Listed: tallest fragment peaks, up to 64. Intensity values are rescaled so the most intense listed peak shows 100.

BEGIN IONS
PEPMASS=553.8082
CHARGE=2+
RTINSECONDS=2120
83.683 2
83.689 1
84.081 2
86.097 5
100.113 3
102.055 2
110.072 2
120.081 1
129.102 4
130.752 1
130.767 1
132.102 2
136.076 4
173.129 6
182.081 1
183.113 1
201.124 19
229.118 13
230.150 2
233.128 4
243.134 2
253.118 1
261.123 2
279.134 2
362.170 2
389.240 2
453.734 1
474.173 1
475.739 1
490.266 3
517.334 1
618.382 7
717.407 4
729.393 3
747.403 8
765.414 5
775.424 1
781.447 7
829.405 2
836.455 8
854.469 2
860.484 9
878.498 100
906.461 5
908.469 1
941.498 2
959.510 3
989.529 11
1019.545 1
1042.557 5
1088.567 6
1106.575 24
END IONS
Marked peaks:
ion	m/z
K-17 immonium	84.081
L/I immonium	86.097
E immonium	102.055
y(1)	132.102
Y immonium	136.076
a(2)	201.124
b(2)	229.118
internal TK	230.150
internal PY-28	233.128
y(2)-18	243.134
internal PY	261.123
internal PYT	362.170
y(3)	389.240
internal PYTK	490.266
y(4)	517.334
y(5)	618.382
internal PYTKKE	747.403
y(6)	781.447
y(7)-18	860.484
y(7)	878.498
y(8)-18	989.529
Putative IDs:
* VEPYTKKEL	high
Monoisotopic mass: 1105.6019 Da | Precursor error: -0.1 ppm | Explained intensity: 67% | Backbone bonds with an ion: 6 of 8 | Source protein: Signal transducer and activator of transcription 1-alpha/beta (STAT1, P42224) | Location: 631-639 | Precursor neutral mass: 1105.602 Da | Residues whose order the peaks leave open: V1-E2, K7-E8

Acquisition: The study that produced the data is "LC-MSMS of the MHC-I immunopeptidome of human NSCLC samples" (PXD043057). Species: Homo sapiens. Experimental condition: material: lung tumor tissue; clinical group: non-small cell lung carcinoma; extract: MHC class I immunoprecipitation (W6/32), eluted peptides. No digest: the peptides were measured without adding a protease. Recorded on orbitrap.